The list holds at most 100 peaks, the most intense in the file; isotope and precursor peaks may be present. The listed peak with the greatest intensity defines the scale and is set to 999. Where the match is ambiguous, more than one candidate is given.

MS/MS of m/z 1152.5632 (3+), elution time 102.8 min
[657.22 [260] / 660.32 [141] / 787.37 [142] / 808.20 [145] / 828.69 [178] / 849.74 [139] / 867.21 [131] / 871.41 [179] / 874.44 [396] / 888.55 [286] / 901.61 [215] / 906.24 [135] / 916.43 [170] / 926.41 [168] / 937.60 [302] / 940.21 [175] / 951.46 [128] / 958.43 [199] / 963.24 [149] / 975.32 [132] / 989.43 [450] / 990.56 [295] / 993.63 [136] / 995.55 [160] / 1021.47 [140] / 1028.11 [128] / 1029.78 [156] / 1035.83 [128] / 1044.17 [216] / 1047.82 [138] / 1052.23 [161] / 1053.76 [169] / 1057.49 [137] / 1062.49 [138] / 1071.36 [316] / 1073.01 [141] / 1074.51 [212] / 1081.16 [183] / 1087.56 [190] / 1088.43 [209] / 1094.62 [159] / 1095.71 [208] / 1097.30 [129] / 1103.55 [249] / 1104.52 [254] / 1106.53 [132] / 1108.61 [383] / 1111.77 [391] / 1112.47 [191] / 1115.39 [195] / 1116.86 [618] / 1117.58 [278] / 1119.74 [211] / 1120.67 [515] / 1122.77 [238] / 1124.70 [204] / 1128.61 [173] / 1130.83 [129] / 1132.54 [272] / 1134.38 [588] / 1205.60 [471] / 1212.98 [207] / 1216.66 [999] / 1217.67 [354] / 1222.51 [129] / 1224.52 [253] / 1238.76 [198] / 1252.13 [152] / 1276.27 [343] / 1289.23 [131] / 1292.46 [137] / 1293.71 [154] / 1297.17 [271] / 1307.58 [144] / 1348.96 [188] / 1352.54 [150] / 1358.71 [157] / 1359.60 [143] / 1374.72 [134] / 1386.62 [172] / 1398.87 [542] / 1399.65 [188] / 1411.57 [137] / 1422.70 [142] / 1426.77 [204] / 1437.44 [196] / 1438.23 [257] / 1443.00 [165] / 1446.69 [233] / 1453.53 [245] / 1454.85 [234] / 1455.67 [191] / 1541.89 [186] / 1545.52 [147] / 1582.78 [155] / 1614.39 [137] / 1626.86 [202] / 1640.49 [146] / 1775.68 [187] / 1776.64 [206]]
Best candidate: [TMTpro]-IELLQDAEPLDFNAETFTDDPLESESGR (confident)
Modifications: a TMTpro tag on the N-terminus | Formula: C144[13C]7H232N34[15N]2O56 | Theoretical neutral mass: 3454.6588 Da | Precursor mass error: +2.6 ppm | Share of listed intensity explained: 27% | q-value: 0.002 | Source protein: G-protein coupled receptor-associated protein LMBRD2 (LMBRD2, Q68DH5) | Position in protein: 649-676 | Measured neutral mass: 3454.668 Da
Annotated peaks: y8 874.44 | b5 901.61 | b14 2+ 937.60 | y9 989.43 | y9 isotope 990.56 | b7 1087.56 | y10 1104.52 | y20 2+ 1120.67 | y11 1205.60 | b8 1216.66 | b8 isotope 1217.67 | y12 1352.54 | y25 2+ 1398.87 | b10 1426.77 | y13 1453.53 | b11 1541.89 | y14 1582.78

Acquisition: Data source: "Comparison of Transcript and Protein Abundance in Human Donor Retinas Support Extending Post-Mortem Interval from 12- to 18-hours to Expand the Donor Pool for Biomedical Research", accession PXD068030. This sample is of Homo sapiens origin. The study tested whether extending the post-mortem interval from 12 to 18 hours changes transcript and protein abundance in human donor retinas. Paired eyes from 7 donors were used: the right eye retina was preserved at 12 hours and the left eye at 18 hours. Proteins were measured by TMTpro 16-plex quantitative proteomics, with all samples in one multiplex split into high-pH fractions. Conditions of this sample: material: retina (macular punch inferior to fovea); mixed in multiplex: post-mortem interval 12 h and 18 h, 7 donors; fraction: high pH fraction 20% acetonitrile. Proteolytic enzyme: trypsin. Measured on Orbitrap Eclipse (CID). Expect fragment mass errors of up to 0.5 m/z.